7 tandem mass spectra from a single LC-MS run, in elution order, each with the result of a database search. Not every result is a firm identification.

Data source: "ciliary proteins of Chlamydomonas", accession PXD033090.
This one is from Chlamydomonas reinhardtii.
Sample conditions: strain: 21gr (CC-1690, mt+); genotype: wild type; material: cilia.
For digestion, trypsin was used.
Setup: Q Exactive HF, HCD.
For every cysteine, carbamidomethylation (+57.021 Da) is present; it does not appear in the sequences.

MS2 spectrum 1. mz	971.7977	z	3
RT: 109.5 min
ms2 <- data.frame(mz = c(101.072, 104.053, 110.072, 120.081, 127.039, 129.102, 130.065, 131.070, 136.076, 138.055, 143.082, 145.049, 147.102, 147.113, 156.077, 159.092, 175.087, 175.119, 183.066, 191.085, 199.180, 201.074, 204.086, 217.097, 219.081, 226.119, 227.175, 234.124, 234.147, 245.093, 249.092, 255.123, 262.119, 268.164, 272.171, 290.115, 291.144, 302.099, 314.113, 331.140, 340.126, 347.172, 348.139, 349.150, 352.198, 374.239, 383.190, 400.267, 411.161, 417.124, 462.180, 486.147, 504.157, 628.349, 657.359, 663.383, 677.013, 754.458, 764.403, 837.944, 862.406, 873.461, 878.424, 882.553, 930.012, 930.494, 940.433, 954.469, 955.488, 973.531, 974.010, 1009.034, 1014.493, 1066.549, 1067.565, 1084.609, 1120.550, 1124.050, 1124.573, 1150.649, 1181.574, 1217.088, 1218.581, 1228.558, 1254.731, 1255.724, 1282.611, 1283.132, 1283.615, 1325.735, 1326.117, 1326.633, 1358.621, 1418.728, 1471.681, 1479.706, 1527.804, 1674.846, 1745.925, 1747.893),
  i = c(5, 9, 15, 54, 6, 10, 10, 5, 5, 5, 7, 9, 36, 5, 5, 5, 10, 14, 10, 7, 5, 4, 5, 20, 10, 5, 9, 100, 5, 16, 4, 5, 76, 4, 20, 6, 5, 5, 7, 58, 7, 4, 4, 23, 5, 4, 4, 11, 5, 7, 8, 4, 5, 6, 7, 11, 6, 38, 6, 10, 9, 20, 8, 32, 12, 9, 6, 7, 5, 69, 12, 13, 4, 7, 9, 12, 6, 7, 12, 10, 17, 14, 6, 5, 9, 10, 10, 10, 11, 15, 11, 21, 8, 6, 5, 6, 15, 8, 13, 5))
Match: NFSMADDDASIAFSDAGLSDKPASVKPR picked at isotope +1
Probability: 99%
Formula: C124H194N34O45S
Backbone bonds with an ion: 20 of 27
Stretches of unproven order: N1-F2, S14-D15, G17-L18, S19-D20, P22-V25
Fragment matches:
* 104.053 = imm(M)
* 120.081 = imm(F)
* 175.119 = y1
* 191.085 = SM-CO internal
* 219.081 = SM internal
* 234.124 = a2
* 245.093 = b2-NH3
* 262.119 = b2
* 272.171 = y2
* 290.115 = SMA internal
* 302.099 = ADD internal
* 331.140 = b3-H2O
* 349.150 = b3
* 400.267 = y3
* 417.124 = ADDD internal
* 462.180 = b4-H2O
* 663.383 = y13 2+
* 754.458 = y7
* 764.403 = y15 2+
* 837.944 = y16 2+
* 873.461 = y17 2+
* 882.553 = y8
* 930.012 = y18 2+
* 973.531 = y19 2+
* 1009.034 = y20 2+
* 1066.549 = y21 2+
* 1067.565 = y10-NH3
* 1084.609 = y10
* 1124.050 = y22 2+
* 1181.574 = y23 2+
* 1217.088 = y24 2+
* 1254.731 = y12
* 1255.724 = y12 isotope
* 1282.611 = y25 2+
* 1325.735 = y13
* 1326.117 = y26 2+
* 1527.804 = y15
* 1745.925 = y17

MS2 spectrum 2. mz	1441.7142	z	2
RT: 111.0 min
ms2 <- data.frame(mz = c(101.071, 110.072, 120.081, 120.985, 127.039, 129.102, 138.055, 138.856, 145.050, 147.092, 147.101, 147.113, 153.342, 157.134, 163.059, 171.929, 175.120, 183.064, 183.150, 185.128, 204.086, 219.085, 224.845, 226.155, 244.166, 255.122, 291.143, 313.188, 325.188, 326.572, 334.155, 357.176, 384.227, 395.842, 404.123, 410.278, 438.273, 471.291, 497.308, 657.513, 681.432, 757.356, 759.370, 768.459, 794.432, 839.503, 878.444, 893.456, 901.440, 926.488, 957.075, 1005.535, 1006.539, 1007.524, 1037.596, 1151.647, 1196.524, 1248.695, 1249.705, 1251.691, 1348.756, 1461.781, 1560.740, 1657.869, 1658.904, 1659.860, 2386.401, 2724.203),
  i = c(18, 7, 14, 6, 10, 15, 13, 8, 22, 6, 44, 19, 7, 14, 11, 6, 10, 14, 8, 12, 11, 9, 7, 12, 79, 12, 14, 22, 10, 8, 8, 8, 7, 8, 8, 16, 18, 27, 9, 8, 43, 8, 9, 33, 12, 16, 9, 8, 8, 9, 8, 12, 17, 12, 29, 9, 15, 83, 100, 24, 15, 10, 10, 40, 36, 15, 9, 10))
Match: ALQANDSNNTDFQNVPNPTASPIGGIPK picked at isotope +2
Probability: 85%
Formula: C123H194N36O44
Backbone bonds with an ion: 13 of 27
Stretches of unproven order: A1-L2, N5-T10, D11-V15, P18-T19, P22-I23, G24-I26
Fragment matches:
* 101.071 = imm(Q)
* 120.081 = imm(F)
* 129.102 = y1-H2O
* 147.113 = y1
* 157.134 = a2
* 185.128 = b2
* 226.155 = y2-H2O
* 244.166 = y2
* 313.188 = b3
* 325.188 = PIGG internal
* 357.176 = PTAS internal
* 384.227 = b4
* 438.273 = PIGGI internal
* 471.291 = y5
* 681.432 = y7
* 768.459 = y8
* 839.503 = y9
* 926.488 = y18 2+
* 1037.596 = y11
* 1151.647 = y12
* 1248.695 = y13
* 1249.705 = y13 isotope

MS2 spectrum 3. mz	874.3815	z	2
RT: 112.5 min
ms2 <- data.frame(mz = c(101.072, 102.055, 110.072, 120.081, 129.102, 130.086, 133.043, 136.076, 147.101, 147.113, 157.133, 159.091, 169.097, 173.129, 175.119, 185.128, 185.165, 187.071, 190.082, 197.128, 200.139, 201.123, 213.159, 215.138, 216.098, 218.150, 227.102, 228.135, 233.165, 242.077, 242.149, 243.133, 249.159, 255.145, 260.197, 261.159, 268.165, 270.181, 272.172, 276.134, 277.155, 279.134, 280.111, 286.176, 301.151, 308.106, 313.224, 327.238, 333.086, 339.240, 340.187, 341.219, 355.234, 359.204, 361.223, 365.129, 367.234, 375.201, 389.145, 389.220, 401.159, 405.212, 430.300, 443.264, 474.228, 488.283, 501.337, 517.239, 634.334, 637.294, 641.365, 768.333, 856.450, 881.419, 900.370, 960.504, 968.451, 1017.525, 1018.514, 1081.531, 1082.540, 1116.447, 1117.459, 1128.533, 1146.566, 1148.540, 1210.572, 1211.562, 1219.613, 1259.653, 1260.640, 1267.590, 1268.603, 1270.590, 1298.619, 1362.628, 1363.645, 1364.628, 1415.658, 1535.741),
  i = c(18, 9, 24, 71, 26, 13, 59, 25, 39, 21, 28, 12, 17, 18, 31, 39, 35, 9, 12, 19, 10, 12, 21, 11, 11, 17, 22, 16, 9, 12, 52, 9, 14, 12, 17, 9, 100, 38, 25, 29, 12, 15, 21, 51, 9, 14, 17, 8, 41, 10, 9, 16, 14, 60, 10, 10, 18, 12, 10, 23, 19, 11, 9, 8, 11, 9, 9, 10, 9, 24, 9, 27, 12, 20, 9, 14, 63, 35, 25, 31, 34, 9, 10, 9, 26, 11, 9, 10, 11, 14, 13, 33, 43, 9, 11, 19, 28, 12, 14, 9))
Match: GDCFGEISLMYDSPR picked at isotope +1
Probability: 99%
Formula: C74H111N19O26S2
Backbone bonds with an ion: 12 of 14
Stretches of unproven order: G1-C3
Fragment matches:
* 102.055 = imm(E)
* 120.081 = imm(F)
* 133.043 = imm(C(cam))
* 136.076 = imm(Y)
* 175.119 = y1
* 255.145 = y2-NH3
* 272.172 = y2
* 333.086 = b3
* 359.204 = y3
* 365.129 = CFG internal
* 474.228 = y4
* 637.294 = y5
* 768.333 = y6
* 881.419 = y7
* 968.451 = y8
* 1081.531 = y9
* 1082.540 = y9 isotope
* 1210.572 = y10
* 1267.590 = y11
* 1268.603 = y11 isotope

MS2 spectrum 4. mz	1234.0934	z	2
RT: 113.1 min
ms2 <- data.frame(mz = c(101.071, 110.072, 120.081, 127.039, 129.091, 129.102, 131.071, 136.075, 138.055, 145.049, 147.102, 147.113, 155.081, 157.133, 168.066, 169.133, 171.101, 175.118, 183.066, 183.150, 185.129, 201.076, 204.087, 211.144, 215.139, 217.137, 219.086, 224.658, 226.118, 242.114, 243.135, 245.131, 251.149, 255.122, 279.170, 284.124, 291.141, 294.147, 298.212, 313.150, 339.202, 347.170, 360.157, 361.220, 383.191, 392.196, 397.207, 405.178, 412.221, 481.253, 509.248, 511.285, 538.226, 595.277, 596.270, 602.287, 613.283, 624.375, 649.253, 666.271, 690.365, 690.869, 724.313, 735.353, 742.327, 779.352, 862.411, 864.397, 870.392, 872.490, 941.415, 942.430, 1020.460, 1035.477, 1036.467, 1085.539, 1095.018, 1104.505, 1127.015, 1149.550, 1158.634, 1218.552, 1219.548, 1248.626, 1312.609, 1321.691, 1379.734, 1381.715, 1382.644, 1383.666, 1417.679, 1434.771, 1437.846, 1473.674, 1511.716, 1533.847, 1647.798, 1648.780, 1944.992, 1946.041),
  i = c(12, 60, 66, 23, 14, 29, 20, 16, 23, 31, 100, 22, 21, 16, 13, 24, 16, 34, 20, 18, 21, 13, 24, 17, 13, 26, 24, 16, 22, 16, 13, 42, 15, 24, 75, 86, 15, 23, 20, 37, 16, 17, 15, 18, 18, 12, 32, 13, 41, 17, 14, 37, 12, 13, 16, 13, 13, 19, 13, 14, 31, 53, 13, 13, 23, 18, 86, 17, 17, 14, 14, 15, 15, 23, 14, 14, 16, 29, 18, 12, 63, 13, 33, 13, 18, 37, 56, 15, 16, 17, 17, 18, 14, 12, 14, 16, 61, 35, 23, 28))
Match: LTPGELSEEQAYIQQ[Deamidated]LQDEM[Oxidation]K
Probability: 35%
Other possibilities: LTPGELSEEQAYIQ[Deamidated]QLQDEM[Oxidation]K (confidence 30%); LTPGELSEEQAYIQQLQDEM[Oxidation]K picked at isotope +1 (confidence 15%)
The extra dalton could be deamidation or an isotope peak.
Fragment matches, taking the likeliest candidate:
* 101.071 = imm(Q)
* 129.102 = y1-H2O
* 136.075 = imm(Y)
* 147.113 = y1
* 215.139 = b2
* 294.147 = y2
* 405.178 = y3-H2O
* 538.226 = y4
* 649.253 = y5-NH3
* 666.271 = y5
* 779.352 = y6
* 1036.467 = y8
* 1095.018 = y19-CH4SO 2+
* 1127.015 = y19 2+
* 1149.550 = y9
* 1312.609 = y10
* 1383.666 = y11
* 1511.716 = y12

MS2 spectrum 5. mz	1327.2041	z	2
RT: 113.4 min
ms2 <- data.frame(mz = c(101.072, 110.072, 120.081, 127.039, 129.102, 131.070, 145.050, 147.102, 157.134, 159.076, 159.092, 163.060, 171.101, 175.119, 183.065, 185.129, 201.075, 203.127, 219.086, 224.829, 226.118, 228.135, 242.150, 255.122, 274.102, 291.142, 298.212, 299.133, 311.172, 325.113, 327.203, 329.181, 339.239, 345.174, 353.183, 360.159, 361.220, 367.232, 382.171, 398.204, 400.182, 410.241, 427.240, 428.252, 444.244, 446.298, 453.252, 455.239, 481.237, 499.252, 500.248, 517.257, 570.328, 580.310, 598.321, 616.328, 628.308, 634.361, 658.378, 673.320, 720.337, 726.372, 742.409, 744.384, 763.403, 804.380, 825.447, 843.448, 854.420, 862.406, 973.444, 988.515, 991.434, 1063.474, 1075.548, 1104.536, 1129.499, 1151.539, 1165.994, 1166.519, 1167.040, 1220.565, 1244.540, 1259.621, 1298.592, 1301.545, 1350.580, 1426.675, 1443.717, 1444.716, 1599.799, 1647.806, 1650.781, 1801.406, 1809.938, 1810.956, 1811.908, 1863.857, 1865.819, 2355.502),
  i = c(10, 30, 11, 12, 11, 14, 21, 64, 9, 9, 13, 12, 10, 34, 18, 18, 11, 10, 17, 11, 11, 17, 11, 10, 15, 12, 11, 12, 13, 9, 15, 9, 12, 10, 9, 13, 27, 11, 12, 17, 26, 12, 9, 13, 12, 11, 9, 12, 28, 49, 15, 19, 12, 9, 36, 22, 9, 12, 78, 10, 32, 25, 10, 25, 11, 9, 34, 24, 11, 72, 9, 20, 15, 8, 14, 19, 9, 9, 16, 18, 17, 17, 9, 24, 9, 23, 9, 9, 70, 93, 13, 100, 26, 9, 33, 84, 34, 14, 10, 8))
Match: TASGTVVQVPLGVPSPSSPQAQAQAFK picked at isotope +1
Probability: 90%
Formula: C117H190N32O38
Backbone bonds with an ion: 10 of 26
Stretches of unproven order: T1-V6, P10-L11, G12-V13, P14-S15, P16-S17, P19-Q20, A21-K27
Fragment matches:
* 101.072 = imm(Q)
* 120.081 = imm(F)
* 129.102 = y1-H2O
* 299.133 = b4-H2O
* 327.203 = VVQ internal
* 345.174 = SGTV internal
* 367.232 = VPLG internal
* 400.182 = b5-H2O
* 499.252 = b6-H2O
* 517.257 = b6
* 598.321 = b7-H2O
* 616.328 = b7
* 726.372 = b8-H2O
* 744.384 = b8
* 763.403 = y7
* 825.447 = b9-H2O
* 843.448 = b9
* 988.515 = y9
* 1075.548 = y10
* 1259.621 = y12
* 1426.675 = y14-NH3
* 1443.717 = y14
* 1444.716 = y14 isotope
* 1599.799 = y16
* 1809.938 = y18
* 1810.956 = y18 isotope

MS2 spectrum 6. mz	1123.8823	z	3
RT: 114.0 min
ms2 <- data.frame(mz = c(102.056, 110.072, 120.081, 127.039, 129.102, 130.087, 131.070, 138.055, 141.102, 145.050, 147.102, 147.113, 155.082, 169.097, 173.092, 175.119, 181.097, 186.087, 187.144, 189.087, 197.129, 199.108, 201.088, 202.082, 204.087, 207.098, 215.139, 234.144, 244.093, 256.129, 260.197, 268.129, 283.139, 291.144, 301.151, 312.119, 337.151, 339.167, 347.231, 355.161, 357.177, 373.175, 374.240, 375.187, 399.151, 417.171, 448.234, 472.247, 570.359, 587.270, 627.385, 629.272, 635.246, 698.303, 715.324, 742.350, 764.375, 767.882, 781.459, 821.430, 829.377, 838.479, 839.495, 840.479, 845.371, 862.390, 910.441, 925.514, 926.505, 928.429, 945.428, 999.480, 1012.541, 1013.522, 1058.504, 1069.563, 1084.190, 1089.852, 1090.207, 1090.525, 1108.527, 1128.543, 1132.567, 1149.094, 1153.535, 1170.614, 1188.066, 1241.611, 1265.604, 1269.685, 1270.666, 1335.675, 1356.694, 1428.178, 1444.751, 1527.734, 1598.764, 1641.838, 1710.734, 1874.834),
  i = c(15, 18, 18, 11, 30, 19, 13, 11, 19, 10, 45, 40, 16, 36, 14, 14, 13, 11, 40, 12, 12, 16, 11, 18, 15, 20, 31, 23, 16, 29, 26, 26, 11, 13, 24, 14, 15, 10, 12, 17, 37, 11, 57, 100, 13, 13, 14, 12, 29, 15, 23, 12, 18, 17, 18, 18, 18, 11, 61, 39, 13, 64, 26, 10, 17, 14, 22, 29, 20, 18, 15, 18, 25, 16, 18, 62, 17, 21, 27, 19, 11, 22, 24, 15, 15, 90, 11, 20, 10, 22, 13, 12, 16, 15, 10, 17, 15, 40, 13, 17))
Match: TLENEGAFTLSM[Oxidation]GSSNAPTSSVTGSSGPGGPVNLK picked at isotope +2
Probability: 85%
Formula: C140H227N39O55S
Backbone bonds with an ion: 18 of 34
Stretches of unproven order: T1-L2, E3-E5, G6-A7, T9-A17, P18-S20, P28-G29, P31-V32
Fragment matches:
* 102.056 = imm(E)
* 120.081 = imm(F)
* 129.102 = y1-H2O
* 130.087 = y1-NH3
* 141.102 = AP-CO internal
* 147.113 = y1
* 155.082 = GP internal
* 169.097 = AP internal
* 181.097 = PT-H2O internal
* 186.087 = NA internal
* 187.144 = a2
* 189.087 = TS internal
* 197.129 = b2-H2O
* 199.108 = PT internal
* 202.082 = SN internal
* 215.139 = b2
* 244.093 = EN internal
* 260.197 = y2
* 283.139 = NAP internal
* 339.167 = LEN-H2O internal
* 357.177 = LEN internal
* 373.175 = PTSS internal
* 374.240 = y3
* 375.187 = TSSV internal
* 570.359 = y5
* 587.270 = b5
* 627.385 = y6
* 698.303 = b7-NH3
* 715.324 = b7
* 764.375 = y17-NH3 2+
* 781.459 = y8
* 821.430 = y18 2+
* 838.479 = y9
* 845.371 = b8-NH3
* 862.390 = b8
* 925.514 = y10
* 945.428 = b9-H2O
* 1012.541 = y11
* 1058.504 = b10-H2O
* 1069.563 = y12
* 1170.614 = y13
* 1269.685 = y14
* 1356.694 = y15
* 1641.838 = y18

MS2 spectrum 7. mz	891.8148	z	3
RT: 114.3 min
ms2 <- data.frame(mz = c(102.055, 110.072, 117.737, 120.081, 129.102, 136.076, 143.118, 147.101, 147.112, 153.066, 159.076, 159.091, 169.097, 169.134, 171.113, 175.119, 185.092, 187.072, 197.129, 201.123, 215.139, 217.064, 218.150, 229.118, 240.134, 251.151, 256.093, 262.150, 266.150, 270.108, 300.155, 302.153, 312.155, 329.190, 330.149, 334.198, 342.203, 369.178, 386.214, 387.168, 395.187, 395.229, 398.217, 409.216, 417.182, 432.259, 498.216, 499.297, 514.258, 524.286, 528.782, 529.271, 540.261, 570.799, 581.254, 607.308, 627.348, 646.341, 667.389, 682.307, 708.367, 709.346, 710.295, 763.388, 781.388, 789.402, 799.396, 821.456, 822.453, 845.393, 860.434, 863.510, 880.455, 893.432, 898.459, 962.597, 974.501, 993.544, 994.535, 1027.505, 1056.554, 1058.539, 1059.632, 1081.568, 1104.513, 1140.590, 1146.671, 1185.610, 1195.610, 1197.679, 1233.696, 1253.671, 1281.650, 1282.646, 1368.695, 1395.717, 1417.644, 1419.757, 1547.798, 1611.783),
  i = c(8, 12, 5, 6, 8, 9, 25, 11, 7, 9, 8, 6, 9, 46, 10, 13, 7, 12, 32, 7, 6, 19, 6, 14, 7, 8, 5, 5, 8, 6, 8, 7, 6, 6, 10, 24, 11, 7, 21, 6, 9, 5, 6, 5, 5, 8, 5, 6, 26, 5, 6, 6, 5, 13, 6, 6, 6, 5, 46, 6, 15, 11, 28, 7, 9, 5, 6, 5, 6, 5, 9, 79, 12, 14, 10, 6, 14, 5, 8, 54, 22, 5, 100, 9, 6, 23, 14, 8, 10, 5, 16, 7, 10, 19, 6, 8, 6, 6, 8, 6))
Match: VTVHSTSSVEILDASSPVPVPAIGPGR picked at isotope +1
Probability: 99%
Formula: C117H194N32O39
Backbone bonds with an ion: 17 of 26
Stretches of unproven order: V1-T2, V3-S5, T6-S8, P17-V18, P19-V20, P21-A22, P25-G26
Fragment matches:
* 102.055 = imm(E)
* 110.072 = imm(H)
* 143.118 = IG-CO internal
* 159.076 = AS internal
* 169.097 = PA internal
* 169.134 = PV-CO internal
* 171.113 = IG internal
* 175.119 = y1
* 185.092 = SP internal
* 187.072 = DA internal
* 197.129 = PV internal
* 201.123 = b2
* 229.118 = VE internal
* 300.155 = LDA internal
* 329.190 = y3
* 334.198 = y7 2+
* 342.203 = VEI internal
* 386.214 = y4
* 432.259 = y9 2+
* 499.297 = y5
* 514.258 = b10 2+
* 524.286 = b5
* 570.799 = b11 2+
* 627.348 = b12 2+
* 667.389 = y7
* 781.388 = b8-H2O
* 799.396 = b8
* 863.510 = y9
* 880.455 = b9-H2O
* 898.459 = b9
* 1027.505 = b10
* 1059.632 = y11
* 1140.590 = b11
* 1146.671 = y12
* 1233.696 = y13
* 1253.671 = b12
* 1368.695 = b13
* 1419.757 = y15